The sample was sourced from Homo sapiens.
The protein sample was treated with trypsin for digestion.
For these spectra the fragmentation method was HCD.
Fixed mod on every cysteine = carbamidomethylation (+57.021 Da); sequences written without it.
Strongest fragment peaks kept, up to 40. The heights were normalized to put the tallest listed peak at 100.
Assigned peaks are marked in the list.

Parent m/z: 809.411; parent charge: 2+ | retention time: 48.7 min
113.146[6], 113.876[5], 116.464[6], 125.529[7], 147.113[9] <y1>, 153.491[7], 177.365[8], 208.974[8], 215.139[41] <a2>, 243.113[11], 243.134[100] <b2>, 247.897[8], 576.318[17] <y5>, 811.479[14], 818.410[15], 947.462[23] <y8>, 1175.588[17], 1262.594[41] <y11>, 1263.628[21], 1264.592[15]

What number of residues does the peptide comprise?
A total of 14 residues.

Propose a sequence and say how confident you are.
IEISDLENQANMLK
Confidence: 99%

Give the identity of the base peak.
Ion: b2. m/z: 243.134. Corresponds to the first 2 residues (IE), charge 1+.

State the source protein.
Coiled-coil domain-containing protein 172 (CCDC172, P0C7W6), residues 135 to 148.

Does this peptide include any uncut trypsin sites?
Zero missed sites.

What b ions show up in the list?
b2.